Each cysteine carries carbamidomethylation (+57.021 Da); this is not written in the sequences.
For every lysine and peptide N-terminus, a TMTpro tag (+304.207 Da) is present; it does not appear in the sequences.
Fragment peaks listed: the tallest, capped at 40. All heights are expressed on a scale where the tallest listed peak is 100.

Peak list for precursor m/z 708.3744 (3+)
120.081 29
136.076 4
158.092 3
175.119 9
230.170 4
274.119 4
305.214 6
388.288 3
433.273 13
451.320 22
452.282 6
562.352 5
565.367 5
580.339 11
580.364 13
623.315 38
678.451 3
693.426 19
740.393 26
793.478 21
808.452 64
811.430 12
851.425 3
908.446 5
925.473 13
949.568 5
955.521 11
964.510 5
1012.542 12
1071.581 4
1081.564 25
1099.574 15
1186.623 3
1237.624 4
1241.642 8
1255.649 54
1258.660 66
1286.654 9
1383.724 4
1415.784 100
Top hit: QFLDFGSVNACEK (high)
PTMs: only the fixed ones; Formula: C82[13C]14H149N19[15N]4O28S; Backbone bonds with an ion: 12 of 12; Protein match: [Pyruvate dehydrogenase (acetyl-transferring)] kinase isozyme 1, mitochondrial (Pdk1, Q63065); Protein positions: 61-73; Species: Rattus norvegicus; Observed mass: 2122.101 Da; Order taken from the database: none
Labelled peaks: 451.320 y_1, 580.364 y_2, 740.393 y_3, 811.430 y_4, 925.473 y_5, 433.273 b_1, 580.339 b_2, 693.426 b_3, 808.452 b_4, 955.521 b_5, 1012.542 b_6, 1099.574 b_7, 1383.724 b_10, 562.352 y_2-H2O, 908.446 y_5-NH3, 1081.564 b_7-H2O, 1071.581 a_7, 120.081 imm(F), 305.214 tag ion
Further peaks fit a co-eluting peptide: FIIDVGYER/2 at m/z 708.40, with 175.119 y_1, 565.367 b_2, 623.315 y_5, 678.451 b_3, 793.478 b_4, 851.425 y_7, 949.568 b_6, 964.510 y_8

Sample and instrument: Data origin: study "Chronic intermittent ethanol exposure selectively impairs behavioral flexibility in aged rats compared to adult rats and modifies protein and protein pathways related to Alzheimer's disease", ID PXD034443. Source species: Rattus norvegicus. Experimental condition: material: hippocampus; time: aged (70 weeks old at start); tmt mix: ethanol gavage and water gavage rats; fraction: 8. Digestion protease: trypsin. The instrument used was Q Exactive HF.